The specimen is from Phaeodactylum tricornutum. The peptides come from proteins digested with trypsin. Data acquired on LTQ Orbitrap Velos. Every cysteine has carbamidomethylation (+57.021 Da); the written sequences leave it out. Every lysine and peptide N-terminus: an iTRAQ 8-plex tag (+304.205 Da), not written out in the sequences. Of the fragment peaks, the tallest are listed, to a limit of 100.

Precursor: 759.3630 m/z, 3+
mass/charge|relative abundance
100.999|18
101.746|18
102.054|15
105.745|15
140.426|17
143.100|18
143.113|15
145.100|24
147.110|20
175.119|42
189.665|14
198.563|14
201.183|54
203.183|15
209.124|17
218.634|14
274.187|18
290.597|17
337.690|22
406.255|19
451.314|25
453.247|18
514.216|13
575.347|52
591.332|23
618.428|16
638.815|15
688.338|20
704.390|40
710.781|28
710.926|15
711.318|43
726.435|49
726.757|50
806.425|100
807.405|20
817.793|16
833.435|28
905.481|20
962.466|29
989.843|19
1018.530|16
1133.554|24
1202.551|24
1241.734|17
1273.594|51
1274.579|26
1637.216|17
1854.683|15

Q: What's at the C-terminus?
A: R (arginine).

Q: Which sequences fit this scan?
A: TANTNVAS(+79.97)GNEEESLTVR (confidence 0.99)

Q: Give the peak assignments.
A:
m/z 175.119: y1 +R
m/z 274.187: y2 +V
m/z 575.347: y5 +SLT
m/z 704.390: y6 +E
m/z 833.435: y7 +E
m/z 962.466: y8 +E
m/z 1133.554: y10 +GN
m/z 406.255: b1 +T
m/z 591.332: b3 +AN
m/z 806.425: b5 +TN
m/z 905.481: b6 +V
m/z 1202.551: y11-98
m/z 1273.594: y12-98
m/z 102.054: E immonium

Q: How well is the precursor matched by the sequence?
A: The calculated m/z is 759.3618, so the error is +1.6 ppm.

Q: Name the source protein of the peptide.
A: Uncharacterized protein (PTTT1_LOCUS54347, A0A8J9T7Z2), residues 110 to 127.